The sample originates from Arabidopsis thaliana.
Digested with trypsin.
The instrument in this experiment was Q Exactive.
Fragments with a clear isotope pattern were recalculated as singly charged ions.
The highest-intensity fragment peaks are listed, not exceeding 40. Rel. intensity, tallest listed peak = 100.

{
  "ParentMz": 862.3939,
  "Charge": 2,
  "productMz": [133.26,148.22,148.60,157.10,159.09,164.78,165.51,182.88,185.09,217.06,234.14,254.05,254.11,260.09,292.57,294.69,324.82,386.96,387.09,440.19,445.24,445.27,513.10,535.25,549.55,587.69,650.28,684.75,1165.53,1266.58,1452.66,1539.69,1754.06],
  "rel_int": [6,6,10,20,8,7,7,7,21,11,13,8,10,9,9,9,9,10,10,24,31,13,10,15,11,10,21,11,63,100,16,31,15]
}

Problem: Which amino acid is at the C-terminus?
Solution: The residue is lysine (K).

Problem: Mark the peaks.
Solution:
* 234.14 = y2
* 535.25 = y4
* 650.28 = y5
* 1165.53 = y10
* 1266.58 = y11
* 1452.66 = y12
* 1539.69 = y13
* 185.09 = b2
* 254.11 = b3-H2O
* 440.19 = b4-H2O
* 157.10 = a2
* 159.09 = imm(W)

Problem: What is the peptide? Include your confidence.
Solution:
- SPSWTTDSLVDWDSK | confident

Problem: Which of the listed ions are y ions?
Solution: y2, y4, y5, y10, y11, y12 and y13.